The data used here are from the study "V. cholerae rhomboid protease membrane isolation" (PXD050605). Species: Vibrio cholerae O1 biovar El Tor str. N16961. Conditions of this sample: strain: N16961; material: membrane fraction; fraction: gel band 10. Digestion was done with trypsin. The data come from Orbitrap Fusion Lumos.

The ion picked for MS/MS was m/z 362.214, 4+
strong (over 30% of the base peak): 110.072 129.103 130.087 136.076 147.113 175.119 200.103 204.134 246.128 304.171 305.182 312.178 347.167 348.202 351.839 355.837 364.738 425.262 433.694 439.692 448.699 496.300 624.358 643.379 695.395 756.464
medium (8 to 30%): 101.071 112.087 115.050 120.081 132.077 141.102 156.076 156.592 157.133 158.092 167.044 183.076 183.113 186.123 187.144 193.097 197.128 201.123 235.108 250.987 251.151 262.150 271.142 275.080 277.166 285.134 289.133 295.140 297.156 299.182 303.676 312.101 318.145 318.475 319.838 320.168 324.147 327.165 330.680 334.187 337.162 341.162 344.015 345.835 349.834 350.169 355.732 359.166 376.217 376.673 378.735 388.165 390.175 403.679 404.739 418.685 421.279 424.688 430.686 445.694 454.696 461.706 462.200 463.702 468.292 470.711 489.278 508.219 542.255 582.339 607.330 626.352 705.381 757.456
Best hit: IKKGDTILNSATGK
How sure: 0.90
Chemical formula: C62H112N18O21; Matched intensity: 19%; From protein: Elongation factor G 2 (fusA2, Q9KPM5); Residues: 333-346; Residues the ladder does not order: I1-T6, L8-S10
Labelled peaks: 147.113 [y1 +K], 204.134 [y2 +G], 305.182 [y3 +T], 376.217 [y4 +A], 643.379 [b6], 756.464 [b7 +I], 378.735 [b7++], 129.103 [y1-H2O], 130.087 [y1-NH3], 186.123 [y2-H2O], 626.352 [b6-NH3]
Probably co-isolated: NC(+57.02)LAQAIHR [z=3] - 175.119 [y1], 275.080 [b2], 312.178 [y2], 388.165 [b3], 425.262 [y3], 496.300 [y4], 624.358 [y5], 695.395 [y6]